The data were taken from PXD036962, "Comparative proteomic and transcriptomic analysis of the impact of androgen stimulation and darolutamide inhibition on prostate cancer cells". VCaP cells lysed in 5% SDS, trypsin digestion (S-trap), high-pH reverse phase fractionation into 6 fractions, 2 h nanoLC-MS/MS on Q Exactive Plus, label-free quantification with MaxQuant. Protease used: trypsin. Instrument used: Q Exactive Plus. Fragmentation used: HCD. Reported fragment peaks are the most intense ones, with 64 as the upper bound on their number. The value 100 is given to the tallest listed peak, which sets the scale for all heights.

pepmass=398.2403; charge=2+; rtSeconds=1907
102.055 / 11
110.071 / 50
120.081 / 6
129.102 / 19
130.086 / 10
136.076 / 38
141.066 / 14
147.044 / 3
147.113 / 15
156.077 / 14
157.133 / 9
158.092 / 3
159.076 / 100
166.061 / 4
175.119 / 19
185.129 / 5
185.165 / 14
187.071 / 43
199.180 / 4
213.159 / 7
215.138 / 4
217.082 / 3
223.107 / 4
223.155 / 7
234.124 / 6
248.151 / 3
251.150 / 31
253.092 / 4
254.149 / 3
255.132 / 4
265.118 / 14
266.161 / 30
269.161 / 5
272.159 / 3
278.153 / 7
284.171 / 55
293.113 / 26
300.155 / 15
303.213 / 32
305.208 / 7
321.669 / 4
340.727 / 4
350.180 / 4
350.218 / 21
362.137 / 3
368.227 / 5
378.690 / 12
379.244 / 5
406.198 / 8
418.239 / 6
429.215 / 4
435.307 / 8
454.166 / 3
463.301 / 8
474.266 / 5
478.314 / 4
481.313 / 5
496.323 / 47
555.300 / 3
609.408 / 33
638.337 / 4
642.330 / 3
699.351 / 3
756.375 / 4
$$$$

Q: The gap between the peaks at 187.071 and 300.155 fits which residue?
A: The gap is 113.084, which matches leucine or isoleucine (L/I), residue mass 113.084.

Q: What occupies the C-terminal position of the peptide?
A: Lysine [K].

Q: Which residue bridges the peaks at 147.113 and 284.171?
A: Observed difference: 137.058. Matching residue: histidine (H). Residue mass: 137.059.

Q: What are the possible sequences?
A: DALVLHK
Confidence: 95%

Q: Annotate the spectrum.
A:
* 147.113 = y(1)
* 284.171 = y(2)
* 496.323 = y(4)
* 609.408 = y(5)
* 305.208 = y(5)^2
* 340.727 = y(6)^2
* 187.071 = b(2)
* 300.155 = b(3)
* 129.102 = y(1)-H2O
* 130.086 = y(1)-NH3
* 266.161 = y(2)-H2O
* 379.244 = y(3)-H2O
* 478.314 = y(4)-H2O
* 159.076 = a(2)
* 272.159 = a(3)
* 157.133 = int AL-CO
* 185.129 = int AL
* 185.165 = int LV-CO
* 213.159 = int LV
* 223.155 = int LH-CO
* 251.150 = int LH
* 350.218 = int VLH
* 463.301 = int LVLH
* 110.071 = H immonium

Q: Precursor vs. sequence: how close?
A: Calculation gives m/z 398.2398, hence an error of +1.3 ppm.

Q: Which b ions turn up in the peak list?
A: b2 and b3.

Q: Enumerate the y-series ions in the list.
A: y1, y2, y4, y5 and y6.